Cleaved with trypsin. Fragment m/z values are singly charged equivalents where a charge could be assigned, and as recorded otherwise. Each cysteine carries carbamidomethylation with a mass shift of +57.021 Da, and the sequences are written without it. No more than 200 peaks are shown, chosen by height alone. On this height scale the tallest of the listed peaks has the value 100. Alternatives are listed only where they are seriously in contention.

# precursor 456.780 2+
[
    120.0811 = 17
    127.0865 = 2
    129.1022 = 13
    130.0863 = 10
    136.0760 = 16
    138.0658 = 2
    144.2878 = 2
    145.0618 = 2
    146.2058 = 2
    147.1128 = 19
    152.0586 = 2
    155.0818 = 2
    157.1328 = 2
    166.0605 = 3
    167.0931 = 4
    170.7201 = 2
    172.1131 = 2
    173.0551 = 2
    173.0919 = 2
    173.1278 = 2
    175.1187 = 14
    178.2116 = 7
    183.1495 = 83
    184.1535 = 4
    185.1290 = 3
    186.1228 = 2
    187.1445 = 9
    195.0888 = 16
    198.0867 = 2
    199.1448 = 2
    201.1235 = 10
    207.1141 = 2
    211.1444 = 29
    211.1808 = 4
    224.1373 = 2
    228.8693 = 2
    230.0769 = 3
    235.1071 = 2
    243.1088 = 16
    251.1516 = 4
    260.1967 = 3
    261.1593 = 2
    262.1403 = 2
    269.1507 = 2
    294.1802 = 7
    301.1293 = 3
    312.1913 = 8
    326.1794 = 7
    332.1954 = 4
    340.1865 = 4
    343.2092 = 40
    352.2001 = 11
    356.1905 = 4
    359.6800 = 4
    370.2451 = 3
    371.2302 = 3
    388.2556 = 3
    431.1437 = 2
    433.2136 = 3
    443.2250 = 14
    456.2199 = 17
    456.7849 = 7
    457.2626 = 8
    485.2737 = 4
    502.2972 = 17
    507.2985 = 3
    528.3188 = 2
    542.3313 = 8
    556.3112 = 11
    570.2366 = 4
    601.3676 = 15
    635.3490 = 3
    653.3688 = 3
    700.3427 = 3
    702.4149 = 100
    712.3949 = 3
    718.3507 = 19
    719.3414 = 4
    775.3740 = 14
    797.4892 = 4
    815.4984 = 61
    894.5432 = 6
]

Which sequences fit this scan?
PLTVNQIK 99%

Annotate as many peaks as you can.
129.1022 is y1-H2O+; 130.0863 is y1-NH3+; 147.1128 is y1+; 173.1278 is internal TV-CO; 183.1495 is a2+; 184.1535 is a2+ isotope; 201.1235 is internal TV; 211.1444 is b2+; 243.1088 is internal NQ; 260.1967 is y2+; 294.1802 is b3-H2O+; 312.1913 is b3+; 356.1905 is internal NQI; 370.2451 is y3-H2O+; 371.2302 is y3-NH3+; 388.2556 is y3+; 443.2250 is internal TVNQ; 485.2737 is y4-NH3+; 502.2972 is y4+; 601.3676 is y5+; 635.3490 is b6-H2O+; 702.4149 is y6+; 797.4892 is y7-H2O+; 815.4984 is y7+